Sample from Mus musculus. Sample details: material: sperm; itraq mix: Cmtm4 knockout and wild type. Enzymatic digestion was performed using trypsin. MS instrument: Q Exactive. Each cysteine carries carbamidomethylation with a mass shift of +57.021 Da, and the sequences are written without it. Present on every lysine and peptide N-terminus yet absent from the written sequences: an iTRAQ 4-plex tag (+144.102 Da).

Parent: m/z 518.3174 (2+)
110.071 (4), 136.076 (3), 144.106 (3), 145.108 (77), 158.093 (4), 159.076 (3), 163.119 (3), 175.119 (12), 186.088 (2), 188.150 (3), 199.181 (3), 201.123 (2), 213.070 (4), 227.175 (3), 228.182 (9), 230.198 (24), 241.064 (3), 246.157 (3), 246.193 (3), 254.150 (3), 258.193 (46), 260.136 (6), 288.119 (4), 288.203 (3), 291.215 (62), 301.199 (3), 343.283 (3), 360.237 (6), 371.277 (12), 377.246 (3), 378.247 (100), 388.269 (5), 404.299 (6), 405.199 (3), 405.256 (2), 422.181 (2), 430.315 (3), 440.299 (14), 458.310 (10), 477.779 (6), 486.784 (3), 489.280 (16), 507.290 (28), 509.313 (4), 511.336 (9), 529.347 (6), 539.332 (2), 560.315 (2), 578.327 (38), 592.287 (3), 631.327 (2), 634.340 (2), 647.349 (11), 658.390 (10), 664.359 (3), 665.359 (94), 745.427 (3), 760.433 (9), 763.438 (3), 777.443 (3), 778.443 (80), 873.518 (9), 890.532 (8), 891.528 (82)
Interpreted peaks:
378.247 y_2
665.359 y_5
778.443 y_6
145.108 cleaved tag
291.215 y_1
258.193 b_1
578.327 y_4
507.290 y_3
230.198 a_1
489.280 y_3-H2O
440.299 b_3-H2O
371.277 b_2
647.349 y_5-H2O
658.390 b_5
458.310 b_3
511.336 b_4-H2O
760.433 y_6-H2O
529.347 b_4
360.237 y_2-H2O
509.313 parent-H2O++
288.119 int. SAE
343.283 a_2
430.315 a_3
159.076 int. SA
745.427 b_6
560.315 y_4-H2O
201.123 int. LS
What it could be:
#1 LLSAESK | 0.99
Modified residues: only the fixed ones | Chemical formula: C40[13C]6H82N10[15N]2O14 | Monoisotopic mass: 1034.6215 Da | Error: -1.3 ppm | Explained intensity: 75% | Bonds covered: 6 of 6 | Protein's organism: Mus musculus | Residues whose order the peaks leave open: none